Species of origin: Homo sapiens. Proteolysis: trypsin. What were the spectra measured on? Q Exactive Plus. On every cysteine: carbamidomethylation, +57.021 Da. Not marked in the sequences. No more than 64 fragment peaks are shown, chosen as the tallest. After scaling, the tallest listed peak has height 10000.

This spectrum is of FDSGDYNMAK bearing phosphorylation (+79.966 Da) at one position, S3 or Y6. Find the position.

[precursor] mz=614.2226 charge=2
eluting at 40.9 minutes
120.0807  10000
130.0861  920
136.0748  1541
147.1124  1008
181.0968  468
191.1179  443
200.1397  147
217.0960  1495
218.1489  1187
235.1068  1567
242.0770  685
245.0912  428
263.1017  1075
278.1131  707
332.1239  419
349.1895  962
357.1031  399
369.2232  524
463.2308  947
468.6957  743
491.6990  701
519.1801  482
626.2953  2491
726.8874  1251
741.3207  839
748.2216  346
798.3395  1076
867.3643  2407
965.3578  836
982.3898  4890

It sits on S3: FDS(ph)GDYNMAK. y5 at 626.2953, y6 at 741.3207 and y7 at 798.3395 can be matched with the modification on S3, but not with it on Y6.

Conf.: confident, 99%
Ions assigned: imm. F = 120.0807, y9-H3PO4 = 982.3898, y5 = 626.2953, y8-H3PO4 = 867.3643, a2 = 235.1068, imm. Y = 136.0748, y2 = 218.1489, y7 = 798.3395, b2 = 263.1017, y1 = 147.1124, y3 = 349.1895, y4 = 463.2308, y1-NH3 = 130.0861, y6 = 741.3207, YN internal = 278.1131, y9-H3PO4^2 = 491.6990, b2-H2O = 245.0912, b3-H3PO4 = 332.1239, y2-H2O = 200.1397